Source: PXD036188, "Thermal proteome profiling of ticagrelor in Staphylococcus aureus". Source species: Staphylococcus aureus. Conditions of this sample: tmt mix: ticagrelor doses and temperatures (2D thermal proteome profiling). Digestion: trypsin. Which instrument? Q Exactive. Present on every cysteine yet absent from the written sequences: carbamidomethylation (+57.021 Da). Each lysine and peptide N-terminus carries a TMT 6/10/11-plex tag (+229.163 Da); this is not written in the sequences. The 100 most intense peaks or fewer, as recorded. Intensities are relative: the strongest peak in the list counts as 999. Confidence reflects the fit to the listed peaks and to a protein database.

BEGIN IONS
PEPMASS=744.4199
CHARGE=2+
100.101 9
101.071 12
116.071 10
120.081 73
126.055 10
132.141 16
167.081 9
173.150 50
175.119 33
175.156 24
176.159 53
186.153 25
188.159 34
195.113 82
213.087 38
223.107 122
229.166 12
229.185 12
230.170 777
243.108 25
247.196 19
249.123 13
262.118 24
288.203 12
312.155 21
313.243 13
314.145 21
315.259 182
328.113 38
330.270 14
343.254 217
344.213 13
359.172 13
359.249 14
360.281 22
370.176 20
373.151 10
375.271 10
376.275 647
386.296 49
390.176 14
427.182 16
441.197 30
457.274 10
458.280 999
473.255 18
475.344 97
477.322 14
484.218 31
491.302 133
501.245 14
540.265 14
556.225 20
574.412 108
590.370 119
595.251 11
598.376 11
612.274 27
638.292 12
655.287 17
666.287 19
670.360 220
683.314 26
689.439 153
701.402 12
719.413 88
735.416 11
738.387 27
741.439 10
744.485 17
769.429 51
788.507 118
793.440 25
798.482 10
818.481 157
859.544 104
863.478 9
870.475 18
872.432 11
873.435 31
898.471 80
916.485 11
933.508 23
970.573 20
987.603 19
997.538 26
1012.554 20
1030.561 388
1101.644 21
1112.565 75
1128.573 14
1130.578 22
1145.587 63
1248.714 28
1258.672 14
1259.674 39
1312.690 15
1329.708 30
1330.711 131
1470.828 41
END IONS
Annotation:
| m/z | ion |
|---|---|
| 376.28 | y_1 +K |
| 491.30 | y_2 +D |
| 590.37 | y_3 +V |
| 719.41 | y_4 +E |
| 818.48 | y_5 +V |
| 933.51 | y_6 +D |
| 1030.56 | y_7 +P |
| 1145.59 | y_8 +D |
| 343.25 | b_1 +I |
| 458.28 | b_2 +D |
| 670.36 | b_4 +PD |
| 769.43 | b_5 +V |
| 898.47 | b_6 +E |
| 997.54 | b_7 +V |
| 1112.57 | b_8 +D |
| 359.25 | y_1-NH3 |
| 701.40 | y_4-H2O |
| 916.49 | y_6-NH3 |
| 1012.55 | y_7-H2O |
| 315.26 | a_1 |
| 741.44 | a_5 |
| 870.48 | a_6 |
| 735.42 | p-H2O 2+ |
| 213.09 | internal DP |
| 312.16 | internal PDV |
| 328.11 | internal DPD |
| 427.18 | internal DPDV |
| 441.20 | internal PDVE |
| 540.27 | internal PDVEV |
| 230.17 | tag ion |
Possible sequences:
#1 IDPDVEVDK (confidence 0.99)
Mods: only the fixed ones | Theoretical neutral mass: 1486.8285 Da | Precursor mass error: -2.2 ppm | Backbone bonds with an ion: 8 of 8 | Observed mass: 1486.825 Da